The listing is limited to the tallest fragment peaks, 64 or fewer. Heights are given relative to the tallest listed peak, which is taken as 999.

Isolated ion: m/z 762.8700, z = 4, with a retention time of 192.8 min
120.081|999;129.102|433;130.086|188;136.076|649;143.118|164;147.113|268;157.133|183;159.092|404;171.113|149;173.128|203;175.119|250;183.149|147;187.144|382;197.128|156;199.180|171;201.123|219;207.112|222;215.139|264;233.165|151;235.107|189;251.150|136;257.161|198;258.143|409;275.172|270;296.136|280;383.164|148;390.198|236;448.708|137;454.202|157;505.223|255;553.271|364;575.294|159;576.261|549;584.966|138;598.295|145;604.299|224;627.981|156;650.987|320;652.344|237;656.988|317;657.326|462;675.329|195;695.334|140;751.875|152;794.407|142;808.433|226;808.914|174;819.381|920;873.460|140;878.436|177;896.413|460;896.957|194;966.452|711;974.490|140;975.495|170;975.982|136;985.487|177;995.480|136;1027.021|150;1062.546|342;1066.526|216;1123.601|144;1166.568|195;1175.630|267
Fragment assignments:
y1 147.113
y2 275.172
y3 390.198
y4 505.223
y5 576.261
y6 675.329
y8 819.381
y9 966.452
y11 1166.568
y18^2 1027.021
b3 296.136
b4 383.164
b5 454.202
b6 553.271
b7 652.344
b9 896.413
b9^2 448.708
b10 995.480
b11 1066.526
b13^2 695.334
b14^2 751.875
b16^3 584.966
b17^3 627.981
b18^3 656.988
y1-18 129.102
y1-17 130.086
y2-18 257.161
y2-17 258.143
y6-18 657.326
b18-18^2 975.982
internal-AV-28 143.118
internal-AV 171.113
internal-SL-28 173.128
internal-SL 201.123
internal-HL 251.150
F immonium 120.081
W immonium 159.092
Top hit: TGHSAVVEDVAWHLLHESLFGSVADDQK via the M+1 peak
Match probability: 90%
Competing matches: n/a
Elemental formula: C135H203N37O44 | Source protein: Histone-binding protein RBBP7 (RBBP7, Q16576)

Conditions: The sample material stems from Homo sapiens. Recorded for this sample: run type: fraction series; strain: HEK293; material: cells; dose: 250 µg peptide; fraction: 03. Fragmented using HCD.